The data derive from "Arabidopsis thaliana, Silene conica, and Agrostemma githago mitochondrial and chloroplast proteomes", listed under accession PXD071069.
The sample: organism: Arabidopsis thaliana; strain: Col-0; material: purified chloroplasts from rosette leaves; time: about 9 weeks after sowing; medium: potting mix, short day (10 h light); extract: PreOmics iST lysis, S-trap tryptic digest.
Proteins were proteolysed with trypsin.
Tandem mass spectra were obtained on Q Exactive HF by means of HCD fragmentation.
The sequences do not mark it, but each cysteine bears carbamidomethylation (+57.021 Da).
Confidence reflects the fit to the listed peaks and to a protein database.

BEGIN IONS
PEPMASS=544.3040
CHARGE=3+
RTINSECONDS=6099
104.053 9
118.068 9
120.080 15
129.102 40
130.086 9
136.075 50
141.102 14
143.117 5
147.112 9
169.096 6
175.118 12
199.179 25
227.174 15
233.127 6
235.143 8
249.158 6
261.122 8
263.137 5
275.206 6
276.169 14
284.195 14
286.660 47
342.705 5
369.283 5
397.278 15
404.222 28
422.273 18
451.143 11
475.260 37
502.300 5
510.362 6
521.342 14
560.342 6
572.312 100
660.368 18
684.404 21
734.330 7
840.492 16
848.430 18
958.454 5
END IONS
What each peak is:
imm. Y: 136.075
y1-H2O: 129.102
y5: 684.404
b6: 660.368
y3: 422.273
b8: 848.430
y7: 840.492
imm. F: 120.080
y4: 521.342
y1: 147.112
y1-NH3: 130.086
imm. M: 104.053
y2: 275.206
y5²⁺: 342.705
b4: 502.300
Proposed peptides: {"KPYIASMGVYVFKK": "99%"}
Mods: none
Monoisotopic mass: 1629.8953 Da
Mass error: -3.1 ppm
Cleavages seen: 9 of 13
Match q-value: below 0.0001
Order not shown by the fragments: K1-I4, A5-S6